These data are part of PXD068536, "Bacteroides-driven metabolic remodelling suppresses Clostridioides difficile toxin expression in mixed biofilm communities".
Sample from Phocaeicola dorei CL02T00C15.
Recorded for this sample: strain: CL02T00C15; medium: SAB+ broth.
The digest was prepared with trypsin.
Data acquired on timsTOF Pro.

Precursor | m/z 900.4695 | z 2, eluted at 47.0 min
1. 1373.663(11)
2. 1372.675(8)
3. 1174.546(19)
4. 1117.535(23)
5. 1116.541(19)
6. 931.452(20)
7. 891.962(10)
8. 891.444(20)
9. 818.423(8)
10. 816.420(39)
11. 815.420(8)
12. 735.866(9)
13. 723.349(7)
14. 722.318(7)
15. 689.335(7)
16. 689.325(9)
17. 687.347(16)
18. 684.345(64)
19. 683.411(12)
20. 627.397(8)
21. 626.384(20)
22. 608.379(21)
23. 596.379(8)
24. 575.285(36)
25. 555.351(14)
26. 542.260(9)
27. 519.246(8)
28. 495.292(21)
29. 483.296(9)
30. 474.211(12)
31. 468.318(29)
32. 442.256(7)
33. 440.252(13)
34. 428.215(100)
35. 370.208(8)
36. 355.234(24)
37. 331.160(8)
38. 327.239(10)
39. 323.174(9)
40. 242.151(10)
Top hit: AVAIISAGWDPGSDSVVR
How sure: 99%
Calculated monoisotopic mass: 1798.9214 Da | Precursor mass error: +1.7 ppm | Share of listed intensity explained: 38% | Cleavages seen: 9 of 17 | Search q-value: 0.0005 | Precursor neutral mass: 1798.924 Da | Stretches of unproven order: A1-V2, P11-R18
Marked peaks: 816.420: y8 | 468.318: b5 | 355.234: b4 | 1117.535: y10 | 608.379: b7-18 | 626.384: b7 | 931.452: y9 | 1174.546: y11 | 555.351: b6 | 683.411: b8 | 327.239: a4 | 891.962: precursor-17^2 | 242.151: b3 | 815.420: y16^2 | 723.349: y14^2